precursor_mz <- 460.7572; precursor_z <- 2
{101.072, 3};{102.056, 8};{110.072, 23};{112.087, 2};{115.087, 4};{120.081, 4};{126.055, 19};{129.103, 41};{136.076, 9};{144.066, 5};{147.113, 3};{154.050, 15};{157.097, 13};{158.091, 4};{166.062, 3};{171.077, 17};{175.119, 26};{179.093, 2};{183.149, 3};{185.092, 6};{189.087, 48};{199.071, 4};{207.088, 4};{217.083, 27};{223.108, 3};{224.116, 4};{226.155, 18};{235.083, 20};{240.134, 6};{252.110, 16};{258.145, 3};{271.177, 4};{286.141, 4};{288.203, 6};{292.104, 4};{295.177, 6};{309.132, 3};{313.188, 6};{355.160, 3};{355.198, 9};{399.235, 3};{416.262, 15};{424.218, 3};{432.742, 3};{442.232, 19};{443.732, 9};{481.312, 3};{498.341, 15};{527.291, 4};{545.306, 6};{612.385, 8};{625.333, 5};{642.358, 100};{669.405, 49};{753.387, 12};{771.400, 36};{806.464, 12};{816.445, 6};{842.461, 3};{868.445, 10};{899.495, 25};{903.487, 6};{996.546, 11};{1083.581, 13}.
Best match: NHGNPIIR [99%]
PTMs: none
Monoisotopic mass: 919.4988 Da
Precursor mass error: +1.1 ppm
Matched intensity: 25%
Backbone bonds with an ion: 6 of 7
Protein: F-box only protein 11 (FBXO11, Q86XK2)
Organism: Homo sapiens
Neutral mass: 919.500 Da
Ion assignments: 110.072 [immonium H] | 112.087 [immonium R-NH3] | 158.091 [y1-NH3] | 175.119 [y1] | 224.116 [a2] | 235.083 [b2-NH3] | 252.110 [b2] | 271.177 [y2-NH3] | 288.203 [y2] | 292.104 [b3-NH3] | 309.132 [b3] | 481.312 [y4-NH3] | 498.341 [y4] | 612.385 [y5] | 669.405 [y6] | 806.464 [y7]

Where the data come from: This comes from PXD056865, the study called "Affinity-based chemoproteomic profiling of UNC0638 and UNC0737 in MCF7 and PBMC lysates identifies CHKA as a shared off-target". Sample source (organism): Homo sapiens. Digested with trypsin. Recorded on Q Exactive. Fragments with a clear isotope pattern were recalculated as singly charged ions.